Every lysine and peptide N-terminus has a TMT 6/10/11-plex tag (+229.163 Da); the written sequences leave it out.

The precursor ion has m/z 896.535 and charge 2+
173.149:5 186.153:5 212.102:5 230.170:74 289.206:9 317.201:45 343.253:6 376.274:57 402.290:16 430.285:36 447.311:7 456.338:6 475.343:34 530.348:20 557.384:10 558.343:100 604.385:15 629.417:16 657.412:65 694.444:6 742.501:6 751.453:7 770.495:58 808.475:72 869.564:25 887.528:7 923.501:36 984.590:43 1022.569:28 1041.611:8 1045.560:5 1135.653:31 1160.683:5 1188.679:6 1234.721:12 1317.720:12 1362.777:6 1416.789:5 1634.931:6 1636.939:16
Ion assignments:
m/z 230.170: whole tag
m/z 289.206: a1
m/z 317.201: b1
m/z 376.274: y1
m/z 402.290: a2
m/z 430.285: b2
m/z 475.343: y2
m/z 530.348: a3
m/z 558.343: b3
m/z 604.385: y3
m/z 629.417: a4
m/z 657.412: b4
m/z 742.501: a5
m/z 751.453: y4
m/z 770.495: b5
m/z 808.475: y5
m/z 869.564: b6
m/z 887.528: p-H2O^2
m/z 923.501: y6
m/z 984.590: b7
m/z 1022.569: y7
m/z 1041.611: b8
m/z 1135.653: y8
m/z 1160.683: a9
m/z 1188.679: b9
m/z 1234.721: y9
m/z 1317.720: b10
m/z 1362.777: y10
m/z 1416.789: b11
Best candidate: SLQVLVDGFEVK [high]
Modified residues: only the fixed ones
Calculated mass: 1791.0548 Da
Share of listed intensity explained: 92%
From protein: Hemolectin (Hml, Q9U5D0)
Position in protein: 3120-3131
Measured neutral mass: 1791.055 Da

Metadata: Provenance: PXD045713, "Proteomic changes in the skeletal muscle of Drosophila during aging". The material is from Drosophila melanogaster. The sample: run type: fraction series; strain: w1118; material: thorax (skeletal muscle), male; mixed conditions: age 1 week and 8 weeks; fraction: 2. The enzyme used for digestion was trypsin. How were the spectra acquired? On Orbitrap Fusion, using HCD.